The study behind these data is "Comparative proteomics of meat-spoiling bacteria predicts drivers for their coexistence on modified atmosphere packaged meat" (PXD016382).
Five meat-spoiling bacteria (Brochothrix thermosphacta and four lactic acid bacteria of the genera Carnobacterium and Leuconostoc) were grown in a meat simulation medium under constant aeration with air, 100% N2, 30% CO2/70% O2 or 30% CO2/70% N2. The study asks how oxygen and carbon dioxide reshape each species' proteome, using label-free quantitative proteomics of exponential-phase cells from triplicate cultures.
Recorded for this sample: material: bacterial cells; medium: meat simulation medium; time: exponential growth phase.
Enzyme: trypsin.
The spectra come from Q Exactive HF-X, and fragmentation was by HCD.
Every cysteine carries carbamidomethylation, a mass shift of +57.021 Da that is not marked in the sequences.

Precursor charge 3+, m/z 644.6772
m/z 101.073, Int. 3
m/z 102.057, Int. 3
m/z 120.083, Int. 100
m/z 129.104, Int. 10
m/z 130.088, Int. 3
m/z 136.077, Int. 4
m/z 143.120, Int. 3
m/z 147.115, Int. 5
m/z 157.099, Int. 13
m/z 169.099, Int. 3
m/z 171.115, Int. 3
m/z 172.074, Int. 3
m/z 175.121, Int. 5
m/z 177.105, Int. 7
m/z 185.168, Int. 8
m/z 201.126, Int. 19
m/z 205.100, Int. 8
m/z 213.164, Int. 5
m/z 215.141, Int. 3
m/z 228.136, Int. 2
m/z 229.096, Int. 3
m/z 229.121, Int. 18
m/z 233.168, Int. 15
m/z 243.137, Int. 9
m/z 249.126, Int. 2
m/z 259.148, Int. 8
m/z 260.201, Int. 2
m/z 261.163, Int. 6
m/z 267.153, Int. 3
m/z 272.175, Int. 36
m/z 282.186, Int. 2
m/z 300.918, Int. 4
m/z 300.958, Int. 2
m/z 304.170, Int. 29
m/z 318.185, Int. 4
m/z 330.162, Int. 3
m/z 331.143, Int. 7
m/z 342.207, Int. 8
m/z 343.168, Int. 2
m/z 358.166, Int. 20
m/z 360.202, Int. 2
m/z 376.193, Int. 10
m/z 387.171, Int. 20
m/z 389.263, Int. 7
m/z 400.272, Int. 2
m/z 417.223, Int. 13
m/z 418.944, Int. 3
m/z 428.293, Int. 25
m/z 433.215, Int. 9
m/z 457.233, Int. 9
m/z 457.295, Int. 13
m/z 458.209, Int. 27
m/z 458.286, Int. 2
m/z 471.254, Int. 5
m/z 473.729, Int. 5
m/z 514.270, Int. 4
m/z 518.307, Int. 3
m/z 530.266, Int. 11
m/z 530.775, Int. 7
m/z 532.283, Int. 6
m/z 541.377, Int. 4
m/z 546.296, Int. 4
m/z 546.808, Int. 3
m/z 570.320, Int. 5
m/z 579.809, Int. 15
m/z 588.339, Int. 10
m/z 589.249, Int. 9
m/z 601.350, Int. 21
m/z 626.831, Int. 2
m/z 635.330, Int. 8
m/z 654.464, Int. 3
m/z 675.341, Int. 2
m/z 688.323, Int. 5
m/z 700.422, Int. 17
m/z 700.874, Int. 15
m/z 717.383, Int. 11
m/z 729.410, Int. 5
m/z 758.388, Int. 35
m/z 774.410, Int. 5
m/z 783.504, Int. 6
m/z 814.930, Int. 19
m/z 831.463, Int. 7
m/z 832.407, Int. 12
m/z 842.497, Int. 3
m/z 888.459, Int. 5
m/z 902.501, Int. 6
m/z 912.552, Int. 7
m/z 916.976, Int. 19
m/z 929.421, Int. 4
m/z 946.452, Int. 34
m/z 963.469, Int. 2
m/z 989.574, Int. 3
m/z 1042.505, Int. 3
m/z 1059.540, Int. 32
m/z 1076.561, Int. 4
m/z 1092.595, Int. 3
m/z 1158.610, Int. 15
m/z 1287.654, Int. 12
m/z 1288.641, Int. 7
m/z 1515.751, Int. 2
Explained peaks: y1 +R at 175.121 | y2 +P at 272.175 | y3 +K at 400.272 | y4 +G at 457.295 | y5 +M at 588.339 | y6 +E at 717.383 | y7 +D at 832.407 | y8 +N at 946.452 | y8²⁺ at 473.729 | y9 +L at 1059.540 | y10 +V at 1158.610 | y10²⁺ at 579.809 | y11 +E at 1287.654 | y12²⁺ +I at 700.874 | y13²⁺ +D at 758.388 | y14²⁺ +L at 814.930 | y15²⁺ +F at 888.459 | y16²⁺ +G at 916.976 | b2 +VG at 157.099 | b3 +F at 304.170 | b5 +LD at 532.283 | b7 +IE at 774.410 | y8-NH3 at 929.421 | y9-NH3 at 1042.505 | y11-H2O²⁺ at 635.330 | b5-H2O at 514.270 | a2 at 129.104 | internal GF-CO at 177.105 | internal VL-CO at 185.168 | internal LD-CO at 201.126 | internal GF at 205.100 | internal VL at 213.164 | internal IE-CO at 215.141 | internal LN at 228.136 | internal LD at 229.121 | internal FL-CO at 233.168 | internal IE at 243.137 | internal FL at 261.163 | internal GFL at 318.185 | internal LDI at 342.207 | internal LND at 343.168 | internal DIE at 358.166 | internal FLD at 376.193 | internal GFLD at 433.215 | internal DIEV at 457.233 | internal LDIE at 471.254 | Imm-E at 102.057 | Imm-F at 120.083
Interpretation: VGFLDIEVLNDEMGKPR
Estimated confidence: firm
Elemental formula: C85H138N22O27S
Precursor error: +14.2 ppm
Share of listed intensity explained: 68%
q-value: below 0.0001
Stretches of unproven order: none
Probable co-eluting peptide: GNGFEELIPALK/2 at m/z 644.36, with y1 at 147.115 | b2 at 172.074 | b3 at 229.096 | y2 at 260.201 | y4 at 428.293 | y5 at 541.377 | y6 at 654.464 | y7 at 783.504 | y8 at 912.552